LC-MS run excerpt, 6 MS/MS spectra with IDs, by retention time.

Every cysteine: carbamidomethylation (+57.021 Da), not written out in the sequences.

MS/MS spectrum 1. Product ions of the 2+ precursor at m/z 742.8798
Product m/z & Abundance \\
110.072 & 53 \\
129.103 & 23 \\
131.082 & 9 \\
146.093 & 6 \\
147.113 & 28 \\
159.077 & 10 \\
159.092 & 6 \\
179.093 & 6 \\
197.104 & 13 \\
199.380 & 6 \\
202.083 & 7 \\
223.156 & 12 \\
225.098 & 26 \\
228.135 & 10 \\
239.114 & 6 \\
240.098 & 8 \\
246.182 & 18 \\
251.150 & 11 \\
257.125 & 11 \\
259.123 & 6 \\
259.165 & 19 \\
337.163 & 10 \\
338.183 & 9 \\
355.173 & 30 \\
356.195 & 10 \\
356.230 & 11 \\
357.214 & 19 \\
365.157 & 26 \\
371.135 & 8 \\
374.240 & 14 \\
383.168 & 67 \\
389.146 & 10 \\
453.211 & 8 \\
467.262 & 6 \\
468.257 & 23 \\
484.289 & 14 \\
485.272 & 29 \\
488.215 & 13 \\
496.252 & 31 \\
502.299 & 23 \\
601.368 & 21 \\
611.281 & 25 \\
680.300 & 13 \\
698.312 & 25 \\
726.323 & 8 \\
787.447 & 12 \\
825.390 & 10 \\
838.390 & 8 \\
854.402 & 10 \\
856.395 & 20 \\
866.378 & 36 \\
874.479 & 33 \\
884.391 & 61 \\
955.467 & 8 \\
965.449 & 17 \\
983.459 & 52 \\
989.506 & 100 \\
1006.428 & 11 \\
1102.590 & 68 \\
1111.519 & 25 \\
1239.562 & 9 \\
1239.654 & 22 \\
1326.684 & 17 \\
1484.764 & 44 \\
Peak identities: 110.072 is imm. H, 129.103 is y1-H2O, 131.082 is a2, 147.113 is y1, 159.077 is b2, 159.092 is imm. W, 197.104 is internal SH-CO, 223.156 is internal HI-CO, 225.098 is internal SH, 228.135 is internal VQ, 246.182 is y2, 251.150 is internal HI, 257.125 is internal QQ, 338.183 is internal SHI, 355.173 is a4, 356.195 is internal VQQ, 356.230 is y3-H2O, 357.214 is y3-NH3, 365.157 is b4-H2O, 371.135 is internal DSW-H2O, 374.240 is y3, 383.168 is b4, 389.146 is internal DSW, 453.211 is internal SHID, 468.257 is a5, 484.289 is y4-H2O, 485.272 is y4-NH3, 488.215 is internal DSWV, 496.252 is b5, 502.299 is y4, 601.368 is y5, 611.281 is b6, 680.300 is b7-H2O, 698.312 is b7, 787.447 is y6, 856.395 is a8, 866.378 is b8-H2O, 874.479 is y7, 884.391 is b8, 955.467 is a9, 965.449 is b9-H2O, 983.459 is b9, 989.506 is y8, 1102.590 is y9, 1111.519 is b10, 1239.654 is y10, 1326.684 is y11
Candidate: SASHIDSWVQQVK
Reliability: 99%
Intensity explained: 86% | Backbone bonds with an ion: 11 of 12

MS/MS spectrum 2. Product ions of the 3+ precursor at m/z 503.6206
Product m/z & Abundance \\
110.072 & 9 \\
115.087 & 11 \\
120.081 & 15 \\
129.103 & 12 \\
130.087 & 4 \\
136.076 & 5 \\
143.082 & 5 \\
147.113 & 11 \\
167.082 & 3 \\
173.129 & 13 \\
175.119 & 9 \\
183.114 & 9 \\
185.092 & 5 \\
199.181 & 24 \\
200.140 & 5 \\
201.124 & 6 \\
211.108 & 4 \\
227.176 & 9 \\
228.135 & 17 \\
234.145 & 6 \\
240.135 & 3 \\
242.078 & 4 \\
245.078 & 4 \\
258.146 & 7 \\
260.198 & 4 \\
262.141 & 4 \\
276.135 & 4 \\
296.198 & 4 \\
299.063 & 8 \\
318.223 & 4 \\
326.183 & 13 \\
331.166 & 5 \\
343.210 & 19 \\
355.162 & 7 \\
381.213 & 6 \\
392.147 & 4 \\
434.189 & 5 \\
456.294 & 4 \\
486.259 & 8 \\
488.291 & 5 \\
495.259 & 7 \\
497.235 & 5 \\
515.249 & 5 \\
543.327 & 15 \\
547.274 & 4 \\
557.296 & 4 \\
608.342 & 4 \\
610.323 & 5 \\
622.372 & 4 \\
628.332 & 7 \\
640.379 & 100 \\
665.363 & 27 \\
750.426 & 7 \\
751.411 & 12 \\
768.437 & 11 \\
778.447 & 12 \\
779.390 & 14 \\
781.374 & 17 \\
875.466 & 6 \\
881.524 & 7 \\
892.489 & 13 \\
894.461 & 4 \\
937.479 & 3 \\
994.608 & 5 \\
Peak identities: 115.087 is a2, 143.082 is b2, 167.082 is internal PS-H2O, 173.129 is internal SI-CO, 175.119 is y1, 183.114 is internal SI-H2O, 185.092 is internal PS, 199.181 is internal IL-CO, 201.124 is internal SI, 227.176 is internal IL, 240.135 is internal GSI-H2O, 258.146 is internal GSI, 326.183 is y3-NH3, 343.210 is y3, 456.294 is y4, 497.235 is b6-H2O, 515.249 is b6, 543.327 is y5, 610.323 is b7-H2O, 622.372 is y6-H2O, 628.332 is b7, 640.379 is y6, 750.426 is y7-H2O, 751.411 is y7-NH3, 768.437 is y7, 881.524 is y8, 994.608 is y9
Candidate: AAN(deam)GSILIQPSIPAR
Reliability: 95%
Intensity explained: 54% | Backbone bonds with an ion: 9 of 14

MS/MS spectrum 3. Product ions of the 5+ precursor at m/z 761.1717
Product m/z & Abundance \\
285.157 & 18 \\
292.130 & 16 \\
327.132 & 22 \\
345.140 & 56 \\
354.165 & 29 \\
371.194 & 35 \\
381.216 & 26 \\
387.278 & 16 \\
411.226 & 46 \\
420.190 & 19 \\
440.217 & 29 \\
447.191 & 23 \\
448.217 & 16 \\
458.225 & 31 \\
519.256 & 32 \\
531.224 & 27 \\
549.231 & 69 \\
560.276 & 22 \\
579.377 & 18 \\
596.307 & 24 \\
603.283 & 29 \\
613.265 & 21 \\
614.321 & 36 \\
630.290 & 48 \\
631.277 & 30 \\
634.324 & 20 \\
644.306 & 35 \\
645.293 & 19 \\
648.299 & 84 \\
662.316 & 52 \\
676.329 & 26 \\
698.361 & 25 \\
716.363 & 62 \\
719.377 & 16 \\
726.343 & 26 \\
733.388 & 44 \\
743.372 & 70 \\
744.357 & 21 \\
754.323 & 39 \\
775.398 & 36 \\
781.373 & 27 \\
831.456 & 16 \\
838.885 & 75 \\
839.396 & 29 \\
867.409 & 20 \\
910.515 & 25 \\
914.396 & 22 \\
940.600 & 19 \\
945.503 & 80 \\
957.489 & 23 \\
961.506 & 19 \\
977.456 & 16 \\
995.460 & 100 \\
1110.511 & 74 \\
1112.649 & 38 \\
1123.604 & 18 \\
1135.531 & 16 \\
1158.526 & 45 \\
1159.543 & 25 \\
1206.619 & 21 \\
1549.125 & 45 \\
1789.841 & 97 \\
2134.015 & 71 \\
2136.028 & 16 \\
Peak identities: 292.130 is internal AGY, 371.194 is internal VDVG, 411.226 is internal PVVD, 744.357 is y13-NH3^2, 754.323 is b7, 781.373 is y14^2, 838.885 is y15^2, 867.409 is b8, 914.396 is y8, 977.456 is b10-H2O, 995.460 is b10, 1110.511 is y10, 1158.526 is b11, 1789.841 is y16, 2134.015 is y20
Candidate: EAMEHGVLAGYPVVDVGSTVLDGKEHPVDSSEMAFK isolated at M+1
Reliability: 90%
Intensity explained: 31% | Backbone bonds with an ion: 10 of 35

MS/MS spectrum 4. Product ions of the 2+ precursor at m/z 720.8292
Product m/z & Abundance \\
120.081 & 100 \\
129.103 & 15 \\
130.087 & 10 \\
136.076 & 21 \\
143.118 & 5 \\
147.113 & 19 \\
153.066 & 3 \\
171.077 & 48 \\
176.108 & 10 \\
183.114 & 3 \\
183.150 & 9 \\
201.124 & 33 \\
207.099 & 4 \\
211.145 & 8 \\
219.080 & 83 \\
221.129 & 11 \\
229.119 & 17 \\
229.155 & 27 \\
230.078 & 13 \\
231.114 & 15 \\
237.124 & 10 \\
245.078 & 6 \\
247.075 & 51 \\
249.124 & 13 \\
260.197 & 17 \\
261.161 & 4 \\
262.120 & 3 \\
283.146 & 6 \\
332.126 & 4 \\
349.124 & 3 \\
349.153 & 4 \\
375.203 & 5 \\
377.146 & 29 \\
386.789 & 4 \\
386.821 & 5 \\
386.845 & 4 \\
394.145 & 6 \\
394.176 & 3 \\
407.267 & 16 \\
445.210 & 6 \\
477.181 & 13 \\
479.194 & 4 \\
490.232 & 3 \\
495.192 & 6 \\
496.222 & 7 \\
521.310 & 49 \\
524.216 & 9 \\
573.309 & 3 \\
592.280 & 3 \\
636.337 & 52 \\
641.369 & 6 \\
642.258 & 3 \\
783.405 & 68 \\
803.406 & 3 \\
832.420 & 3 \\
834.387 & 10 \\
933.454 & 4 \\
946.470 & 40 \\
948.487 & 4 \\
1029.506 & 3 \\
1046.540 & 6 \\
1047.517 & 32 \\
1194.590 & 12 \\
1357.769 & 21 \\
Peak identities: 120.081 is imm. F, 129.103 is y1-H2O, 130.087 is y1-NH3, 136.076 is imm. Y, 147.113 is y1, 219.080 is a2, 221.129 is internal FT-CO, 230.078 is internal N(deam)N, 231.114 is internal FT-H2O, 247.075 is b2, 249.124 is internal FT, 260.197 is y2, 261.161 is internal FL, 262.120 is internal NF, 375.203 is internal NFL, 377.146 is internal FN(deam)N, 394.145 is b3, 407.267 is y3, 477.181 is b4-H2O, 490.232 is internal N(deam)NFL, 495.192 is b4, 521.310 is y4, 524.216 is internal FN(deam)NF, 636.337 is y5, 783.405 is y6, 946.470 is y7, 1029.506 is y8-H2O, 1047.517 is y8, 1194.590 is y9
Candidate: DMFTYFN(deam)NFLK
Reliability: 98%
Intensity explained: 71% | Backbone bonds with an ion: 9 of 10

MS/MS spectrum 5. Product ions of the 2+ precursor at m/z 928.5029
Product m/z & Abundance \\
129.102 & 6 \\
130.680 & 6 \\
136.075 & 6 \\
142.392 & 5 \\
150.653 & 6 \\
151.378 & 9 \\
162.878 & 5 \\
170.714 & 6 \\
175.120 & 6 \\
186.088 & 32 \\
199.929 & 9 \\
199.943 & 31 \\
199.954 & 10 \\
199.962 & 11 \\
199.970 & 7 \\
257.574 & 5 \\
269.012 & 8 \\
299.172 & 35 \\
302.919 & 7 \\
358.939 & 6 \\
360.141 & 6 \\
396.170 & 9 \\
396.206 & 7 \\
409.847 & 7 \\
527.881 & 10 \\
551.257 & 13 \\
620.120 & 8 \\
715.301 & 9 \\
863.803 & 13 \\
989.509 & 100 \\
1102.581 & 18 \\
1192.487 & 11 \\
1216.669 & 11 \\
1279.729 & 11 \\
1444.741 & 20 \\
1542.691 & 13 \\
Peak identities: 175.120 is y1, 186.088 is b2, 299.172 is b3, 551.257 is y4, 989.509 is y8, 1102.581 is y9, 1444.741 is y12
Candidate: ANLLNDILPILDNFDR
Reliability: 90%
Intensity explained: 47% | Backbone bonds with an ion: 7 of 15

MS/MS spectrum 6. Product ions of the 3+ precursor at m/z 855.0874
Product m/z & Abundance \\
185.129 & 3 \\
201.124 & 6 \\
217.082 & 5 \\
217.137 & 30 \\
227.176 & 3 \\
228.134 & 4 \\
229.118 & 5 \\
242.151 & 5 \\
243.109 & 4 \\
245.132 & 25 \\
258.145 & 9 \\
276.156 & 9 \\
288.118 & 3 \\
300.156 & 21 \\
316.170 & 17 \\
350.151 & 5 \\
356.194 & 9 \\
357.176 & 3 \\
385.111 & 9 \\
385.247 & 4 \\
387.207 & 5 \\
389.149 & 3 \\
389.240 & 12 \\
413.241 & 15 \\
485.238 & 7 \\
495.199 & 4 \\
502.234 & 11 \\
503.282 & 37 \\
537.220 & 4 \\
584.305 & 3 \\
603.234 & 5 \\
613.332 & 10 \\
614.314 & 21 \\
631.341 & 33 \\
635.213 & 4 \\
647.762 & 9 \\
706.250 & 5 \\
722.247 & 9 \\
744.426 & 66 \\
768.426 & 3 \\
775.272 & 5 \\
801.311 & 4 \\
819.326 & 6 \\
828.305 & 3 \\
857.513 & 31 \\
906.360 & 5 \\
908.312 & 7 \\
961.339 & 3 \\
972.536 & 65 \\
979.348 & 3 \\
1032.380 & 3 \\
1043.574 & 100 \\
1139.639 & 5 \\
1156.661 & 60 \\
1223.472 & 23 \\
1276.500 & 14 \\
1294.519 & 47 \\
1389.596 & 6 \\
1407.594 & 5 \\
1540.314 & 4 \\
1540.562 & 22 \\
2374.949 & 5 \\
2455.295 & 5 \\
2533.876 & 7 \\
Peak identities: 185.129 is internal AI, 201.124 is internal DI-CO, 217.082 is internal TD, 217.137 is a2, 227.176 is internal IL, 228.134 is internal NL, 229.118 is internal DI, 242.151 is internal IQ, 243.109 is internal QN, 245.132 is b2, 258.145 is y2-H2O, 276.156 is y2, 288.118 is internal TDA, 300.156 is internal DAI, 316.170 is b3, 356.194 is internal IQN, 357.176 is internal NLE, 387.207 is b4, 389.149 is internal MAAD, 389.240 is y3, 413.241 is internal DAIL, 485.238 is internal QNLE, 502.234 is b5, 503.282 is y4, 613.332 is y5-H2O, 614.314 is y5-NH3, 631.341 is y5, 744.426 is y6, 801.311 is b8-H2O, 819.326 is b8, 857.513 is y7, 906.360 is b9, 972.536 is y8, 1043.574 is y9, 1139.639 is y10-NH3, 1156.661 is y10, 1223.472 is b12, 1276.500 is b13-H2O, 1294.519 is b13, 1389.596 is b14-H2O, 1407.594 is b14
Candidate: IMAADSN(deam)DSTTDAILADIIQNLEK
Reliability: 95%
Intensity explained: 85% | Backbone bonds with an ion: 17 of 23

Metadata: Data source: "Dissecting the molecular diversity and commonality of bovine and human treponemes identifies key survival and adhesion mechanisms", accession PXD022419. Cleaved with trypsin. Source instrument: Q Exactive.